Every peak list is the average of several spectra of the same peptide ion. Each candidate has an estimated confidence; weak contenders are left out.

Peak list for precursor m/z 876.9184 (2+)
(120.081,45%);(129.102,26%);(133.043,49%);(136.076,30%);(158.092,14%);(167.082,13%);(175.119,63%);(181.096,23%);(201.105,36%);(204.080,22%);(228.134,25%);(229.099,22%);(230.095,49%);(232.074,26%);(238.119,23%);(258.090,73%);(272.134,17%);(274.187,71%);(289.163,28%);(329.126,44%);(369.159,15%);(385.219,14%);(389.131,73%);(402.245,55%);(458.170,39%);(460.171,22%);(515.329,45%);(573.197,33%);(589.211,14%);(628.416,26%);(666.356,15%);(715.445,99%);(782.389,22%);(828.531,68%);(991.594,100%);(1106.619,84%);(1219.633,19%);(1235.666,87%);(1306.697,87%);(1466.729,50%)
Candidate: MPC[Carbamidomethyl]T[Formyl]EDYLSLILNR
Confidence: very likely, 90%
Alternatives: [Formyl]-MPC[Carbamidomethyl]TEDYLSLILNR - long shot, 5%
Too few site-determining ions to place the modification firmly.
Mods: carbamidomethylation on C3 and formylation on T4; Chemical formula: C75H121N19O25S2; Bond coverage: 12 of 13; Order not shown by the fragments: M1-P2
Annotation (first sequence): 175.119 y1 | 289.163 y2 | 402.245 y3 | 515.329 y4 | 628.416 y5 | 715.445 y6 | 828.531 y7 | 991.594 y8 | 1106.619 y9 | 1235.666 y10 | 229.099 b2 | 389.131 b3 | 158.092 y1-17 | 272.134 y2-17 | 385.219 y3-17 | 201.105 a2 | 228.134 int. LN | 230.095 int. PC[Carbamidomethyl]-28 | 258.090 int. PC[Carbamidomethyl] | 133.043 imm C(cam) | 136.076 imm Y

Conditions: The sample under study is from Escherichia coli. Method used for fragmentation: HCD.